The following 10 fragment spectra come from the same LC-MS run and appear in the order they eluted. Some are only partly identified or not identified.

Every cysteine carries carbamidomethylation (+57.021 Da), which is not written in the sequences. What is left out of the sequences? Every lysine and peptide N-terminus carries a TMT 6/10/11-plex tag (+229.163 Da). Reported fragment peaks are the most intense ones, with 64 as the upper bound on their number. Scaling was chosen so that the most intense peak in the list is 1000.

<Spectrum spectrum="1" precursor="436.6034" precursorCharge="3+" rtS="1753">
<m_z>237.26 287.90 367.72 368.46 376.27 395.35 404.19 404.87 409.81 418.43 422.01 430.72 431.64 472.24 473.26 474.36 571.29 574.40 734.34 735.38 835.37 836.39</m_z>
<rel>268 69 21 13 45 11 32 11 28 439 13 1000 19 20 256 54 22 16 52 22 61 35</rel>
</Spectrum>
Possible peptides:
1) LEVYTPK	99%
Calculated monoisotopic mass: 1306.7902 Da
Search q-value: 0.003
Source protein: Myelin protein zero-like protein 1 (MPZL1, O95297)
Location: 38-44
Cleavage: one end was not made by the enzyme
Ion assignments: 237.26 is y2^2+; 287.90 is y3^2+; 367.72 is b4^2+; 376.27 is y1; 418.43 is b5^2+; 430.72 is precursor-H2O^3+; 472.24 is b2; 473.26 is y2; 571.29 is b3; 734.34 is b4; 735.38 is b4 isotope; 835.37 is b5

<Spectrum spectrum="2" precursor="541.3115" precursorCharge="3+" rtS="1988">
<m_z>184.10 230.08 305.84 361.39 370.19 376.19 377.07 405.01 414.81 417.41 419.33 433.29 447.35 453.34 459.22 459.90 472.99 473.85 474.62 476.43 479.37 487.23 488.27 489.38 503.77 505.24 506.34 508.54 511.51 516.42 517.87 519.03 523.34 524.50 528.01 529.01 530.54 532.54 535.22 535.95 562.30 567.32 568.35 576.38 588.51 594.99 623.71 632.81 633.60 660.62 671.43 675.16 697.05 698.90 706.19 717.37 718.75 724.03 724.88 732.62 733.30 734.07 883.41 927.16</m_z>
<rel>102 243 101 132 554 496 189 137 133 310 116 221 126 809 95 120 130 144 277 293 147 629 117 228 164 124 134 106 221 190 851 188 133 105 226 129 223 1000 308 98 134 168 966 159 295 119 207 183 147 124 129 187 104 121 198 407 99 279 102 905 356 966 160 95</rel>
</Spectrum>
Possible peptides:
1) QEAIPDEVIK with a sodium ion in place of a proton (+21.982 Da); the site is not settled	90%
Source protein: Insulin-degrading enzyme (IDE, P14735)
Location: 502-511
Ion assignments: 376.19 is y1; 453.34 is b6^2+; 459.22 is a2; 476.43 is y6^2+; 487.23 is b2; 488.27 is b2 isotope; 489.38 is y2; 517.87 is b7^2+; 532.54 is y7^2+; 535.22 is precursor-H2O^3+; 567.32 is b8^2+; 568.35 is y8^2+; 588.51 is y3; 632.81 is y9^2+; 671.43 is b4; 717.37 is y4

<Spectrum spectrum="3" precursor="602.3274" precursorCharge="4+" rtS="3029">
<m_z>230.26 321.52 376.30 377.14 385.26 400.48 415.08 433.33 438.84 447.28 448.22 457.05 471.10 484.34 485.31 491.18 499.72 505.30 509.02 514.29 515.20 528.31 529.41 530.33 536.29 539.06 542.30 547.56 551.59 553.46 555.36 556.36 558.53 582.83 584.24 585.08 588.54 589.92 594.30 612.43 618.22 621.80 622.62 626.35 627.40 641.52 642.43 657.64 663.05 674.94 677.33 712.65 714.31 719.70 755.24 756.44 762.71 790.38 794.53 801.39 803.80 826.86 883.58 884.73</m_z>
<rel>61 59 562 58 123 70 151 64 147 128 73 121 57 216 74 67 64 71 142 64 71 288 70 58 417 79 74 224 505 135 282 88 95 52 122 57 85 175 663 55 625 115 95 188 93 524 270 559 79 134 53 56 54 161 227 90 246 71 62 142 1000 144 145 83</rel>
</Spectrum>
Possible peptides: no confident match

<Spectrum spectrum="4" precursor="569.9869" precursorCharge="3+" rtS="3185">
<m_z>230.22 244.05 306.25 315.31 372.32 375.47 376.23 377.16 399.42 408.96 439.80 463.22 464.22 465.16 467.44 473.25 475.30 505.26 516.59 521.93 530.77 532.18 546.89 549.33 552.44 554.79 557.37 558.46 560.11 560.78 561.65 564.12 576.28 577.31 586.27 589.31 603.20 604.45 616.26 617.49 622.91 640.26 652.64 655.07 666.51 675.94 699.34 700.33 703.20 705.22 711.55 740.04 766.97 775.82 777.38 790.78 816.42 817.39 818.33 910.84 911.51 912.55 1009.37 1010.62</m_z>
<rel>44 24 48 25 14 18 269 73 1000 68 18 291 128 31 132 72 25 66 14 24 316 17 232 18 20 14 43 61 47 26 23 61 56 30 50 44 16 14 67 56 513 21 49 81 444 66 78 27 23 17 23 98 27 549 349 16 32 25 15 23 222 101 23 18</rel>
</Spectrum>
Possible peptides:
1) GIWIPDGENVK and a sodium ion in place of a proton (+21.982 Da), position not fixed by the fragments	90%
Source protein: Receptor tyrosine-protein kinase erbB-2 (ERBB2, P04626)
Location: 737-747
Ion assignments: 376.23 is y1; 377.16 is y1 isotope; 399.42 is y5^2+; 475.30 is y2; 505.26 is y7^2+; 586.27 is b3; 589.31 is y3; 655.07 is y9^2+; 666.51 is b10^2+; 699.34 is b4; 700.33 is b4 isotope; 711.55 is y10^2+; 911.51 is b6; 1009.37 is y7

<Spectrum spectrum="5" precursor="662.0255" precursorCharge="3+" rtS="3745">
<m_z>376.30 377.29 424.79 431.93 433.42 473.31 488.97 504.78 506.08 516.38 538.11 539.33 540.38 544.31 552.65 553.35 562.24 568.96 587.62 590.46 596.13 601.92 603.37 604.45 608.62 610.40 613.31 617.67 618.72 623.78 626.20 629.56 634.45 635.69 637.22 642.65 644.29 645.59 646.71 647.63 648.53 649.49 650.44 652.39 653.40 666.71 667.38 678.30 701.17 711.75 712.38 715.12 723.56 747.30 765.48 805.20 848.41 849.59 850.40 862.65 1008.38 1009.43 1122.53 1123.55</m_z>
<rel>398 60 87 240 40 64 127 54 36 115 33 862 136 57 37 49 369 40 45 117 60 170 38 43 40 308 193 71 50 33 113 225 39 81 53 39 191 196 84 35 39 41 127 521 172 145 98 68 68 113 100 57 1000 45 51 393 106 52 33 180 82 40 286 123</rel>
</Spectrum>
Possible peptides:
1) ELDNFCNPIIYK	99%
Calculated monoisotopic mass: 1983.0541 Da
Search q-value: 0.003
Source protein: Heat shock 70 kDa protein 4L (HSPA4L, O95757)
Location: 777-788
Ion assignments: 376.30 is y1; 377.29 is y1 isotope; 424.79 is b5^2+; 431.93 is y5^2+; 488.97 is y6^2+; 504.78 is b6^2+; 539.33 is y2; 540.38 is y2 isotope; 562.24 is b7^2+; 568.96 is y7^2+; 610.40 is b8^2+; 634.45 is y3-H2O; 652.39 is y3; 653.40 is y3 isotope; 666.71 is b9^2+; 723.56 is b10^2+; 765.48 is y4; 805.20 is b11^2+; 848.41 is b5; 849.59 is b5 isotope; 862.65 is y5; 1008.38 is b6; 1009.43 is b6 isotope; 1122.53 is b7; 1123.55 is b7 isotope

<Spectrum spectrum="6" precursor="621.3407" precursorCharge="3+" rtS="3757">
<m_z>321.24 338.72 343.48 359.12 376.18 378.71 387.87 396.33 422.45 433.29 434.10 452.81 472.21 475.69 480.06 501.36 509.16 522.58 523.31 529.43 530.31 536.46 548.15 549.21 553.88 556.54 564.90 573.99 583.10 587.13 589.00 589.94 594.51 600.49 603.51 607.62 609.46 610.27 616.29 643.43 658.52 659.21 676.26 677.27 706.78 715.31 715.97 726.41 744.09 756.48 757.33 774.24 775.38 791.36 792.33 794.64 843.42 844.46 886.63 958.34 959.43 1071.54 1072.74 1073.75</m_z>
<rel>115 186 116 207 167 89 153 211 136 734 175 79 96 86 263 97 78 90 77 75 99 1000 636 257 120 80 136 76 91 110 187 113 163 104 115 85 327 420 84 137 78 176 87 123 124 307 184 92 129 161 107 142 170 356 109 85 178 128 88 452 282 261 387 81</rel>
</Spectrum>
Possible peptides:
1) IWNLSDIDQDGK	99%
Calculated monoisotopic mass: 1860.9987 Da
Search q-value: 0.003
Source protein: Intersectin-1 (ITSN1, Q15811)
Location: 262-273
Cleavage: one end was not made by the enzyme
Ion assignments: 338.72 is y4^2+; 376.18 is y1; 396.33 is y5^2+; 433.29 is y2; 434.10 is y2 isotope; 452.81 is y6^2+; 501.36 is a2 or y7-H2O^2+; 529.43 is b2; 536.46 is b7^2+; 548.15 is y3; 549.21 is y3 isotope; 553.88 is y8^2+; 610.27 is y9^2+; 676.26 is y4; 715.31 is b10^2+; 744.09 is b11^2+; 756.48 is b4; 791.36 is y5; 792.33 is y5 isotope; 843.42 is b5; 958.34 is b6; 959.43 is b6 isotope; 1071.54 is b7

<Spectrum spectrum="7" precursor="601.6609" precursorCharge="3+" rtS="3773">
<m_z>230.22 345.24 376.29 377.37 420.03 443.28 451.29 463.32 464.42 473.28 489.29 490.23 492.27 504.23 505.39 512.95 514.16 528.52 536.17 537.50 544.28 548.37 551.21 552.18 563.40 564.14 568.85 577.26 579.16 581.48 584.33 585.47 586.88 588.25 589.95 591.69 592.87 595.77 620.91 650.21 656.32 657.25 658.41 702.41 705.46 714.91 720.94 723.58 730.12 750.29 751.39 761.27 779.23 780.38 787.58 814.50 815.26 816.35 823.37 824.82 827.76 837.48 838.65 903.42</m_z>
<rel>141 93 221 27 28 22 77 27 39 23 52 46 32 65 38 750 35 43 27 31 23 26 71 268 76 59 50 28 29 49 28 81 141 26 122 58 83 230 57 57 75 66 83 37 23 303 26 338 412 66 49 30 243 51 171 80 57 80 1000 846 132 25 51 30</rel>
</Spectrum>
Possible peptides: no peptide assigned

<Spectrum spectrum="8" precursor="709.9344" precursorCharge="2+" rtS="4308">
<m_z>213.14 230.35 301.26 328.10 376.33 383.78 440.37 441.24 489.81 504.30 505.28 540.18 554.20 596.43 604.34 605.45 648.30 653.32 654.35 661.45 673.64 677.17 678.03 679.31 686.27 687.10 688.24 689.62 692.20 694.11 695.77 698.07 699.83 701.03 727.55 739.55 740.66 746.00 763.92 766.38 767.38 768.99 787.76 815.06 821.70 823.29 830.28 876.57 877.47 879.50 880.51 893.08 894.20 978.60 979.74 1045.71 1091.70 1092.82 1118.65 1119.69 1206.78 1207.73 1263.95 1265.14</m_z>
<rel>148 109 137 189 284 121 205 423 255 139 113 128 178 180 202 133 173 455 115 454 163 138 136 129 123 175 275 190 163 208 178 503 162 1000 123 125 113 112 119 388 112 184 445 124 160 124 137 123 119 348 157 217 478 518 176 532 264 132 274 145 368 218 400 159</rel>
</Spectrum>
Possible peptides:
1) APVVGILVLDGH	99%
Calculated monoisotopic mass: 1417.8496 Da
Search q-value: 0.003
Source protein: LLGL scribble cell polarity complex component 2 (LLGL2, Q6P1M3)
Location: 774-785
Cleavage: one end was not made by the enzyme
Ion assignments: 213.14 is y2; 301.26 is b1; 328.10 is y3; 383.78 is y7^2+; 441.24 is y4; 540.18 is y5; 596.43 is b4; 653.32 is y6; 654.35 is y6 isotope; 701.03 is precursor-H2O^2+; 766.38 is y7; 767.38 is y7 isotope; 823.29 is y8; 879.50 is b7; 880.51 is b7 isotope; 978.60 is b8; 979.74 is b8 isotope; 1091.70 is b9; 1092.82 is b9 isotope; 1118.65 is y11; 1119.69 is y11 isotope; 1206.78 is b10; 1207.73 is b10 isotope

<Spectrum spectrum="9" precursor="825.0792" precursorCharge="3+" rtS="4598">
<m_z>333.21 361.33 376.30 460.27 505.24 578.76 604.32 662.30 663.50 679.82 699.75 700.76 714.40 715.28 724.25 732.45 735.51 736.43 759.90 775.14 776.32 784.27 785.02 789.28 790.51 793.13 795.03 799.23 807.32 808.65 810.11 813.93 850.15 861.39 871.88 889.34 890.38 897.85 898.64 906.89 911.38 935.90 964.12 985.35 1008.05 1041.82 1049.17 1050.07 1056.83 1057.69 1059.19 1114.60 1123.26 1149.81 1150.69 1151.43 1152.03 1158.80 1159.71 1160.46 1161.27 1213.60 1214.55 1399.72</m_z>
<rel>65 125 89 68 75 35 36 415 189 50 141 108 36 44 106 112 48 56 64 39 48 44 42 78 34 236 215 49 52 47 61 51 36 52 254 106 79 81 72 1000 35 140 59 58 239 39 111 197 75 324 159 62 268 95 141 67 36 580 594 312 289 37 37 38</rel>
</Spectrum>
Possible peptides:
1) MVSDINNAWGCLEQVEK with a sodium ion in place of a proton (+21.982 Da); the site is not settled	90%
Source protein: Alpha-actinin-1 (ACTN1, P12814)
Location: 360-376
Ion assignments: 333.21 is a1; 361.33 is b1; 376.30 is y1; 460.27 is b2; 505.24 is y2; 578.76 is y7^2+; 604.32 is y3; 662.30 is b4; 714.40 is y4-H2O; 732.45 is y4; 793.13 is y11^2+; 850.15 is y12^2+; 871.88 is b13^2+; 889.34 is b6; 897.85 is y13-H2O^2+ or y13-NH3^2+; 906.89 is y13^2+; 935.90 is b14^2+; 964.12 is y14^2+; 1213.60 is y8; 1399.72 is y9

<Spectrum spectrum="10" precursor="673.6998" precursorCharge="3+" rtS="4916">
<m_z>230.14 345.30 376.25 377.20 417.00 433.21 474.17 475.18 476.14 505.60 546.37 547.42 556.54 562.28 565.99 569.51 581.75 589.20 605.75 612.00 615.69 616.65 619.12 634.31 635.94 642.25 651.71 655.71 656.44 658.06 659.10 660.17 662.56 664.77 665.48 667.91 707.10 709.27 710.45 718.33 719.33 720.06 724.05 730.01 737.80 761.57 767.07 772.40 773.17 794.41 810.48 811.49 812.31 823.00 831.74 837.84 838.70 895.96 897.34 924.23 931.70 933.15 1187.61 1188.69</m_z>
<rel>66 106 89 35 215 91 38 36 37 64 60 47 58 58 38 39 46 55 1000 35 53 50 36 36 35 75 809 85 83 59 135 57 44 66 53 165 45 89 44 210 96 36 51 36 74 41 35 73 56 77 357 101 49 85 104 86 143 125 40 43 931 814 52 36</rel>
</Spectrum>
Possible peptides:
1) DMLEAGILDTYLGK with a sodium ion in place of a proton (+21.982 Da); the site is not settled	90%
Source protein: T-complex protein 1 subunit theta (CCT8, P50990)
Location: 491-504
Ion assignments: 345.30 is b1; 376.25 is y1; 433.21 is y2; 476.14 is b2; 546.37 is y3; 589.20 is b3; 605.75 is b9^2+; 651.71 is y10^2+; 655.71 is b10^2+; 667.91 is precursor-H2O^3+; 709.27 is y4; 710.45 is y4 isotope; 718.33 is b4; 719.33 is b4 isotope; 772.40 is y12^2+; 810.48 is y5; 811.49 is y5 isotope; 837.84 is y13^2+

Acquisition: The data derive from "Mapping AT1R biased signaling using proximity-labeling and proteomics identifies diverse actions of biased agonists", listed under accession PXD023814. Species of origin: Homo sapiens. Conditions of this sample: material: cells (streptavidin-enriched proximity-labeled proteins); genotype: doxycycline-inducible AT1R-APEX overexpression; extract: biotin-streptavidin enrichment; method: TMT multiplexed labeling, Orbitrap. Proteolytic enzyme: trypsin. Spectra were acquired by CID fragmentation. Expect fragment mass errors of up to 0.5 m/z.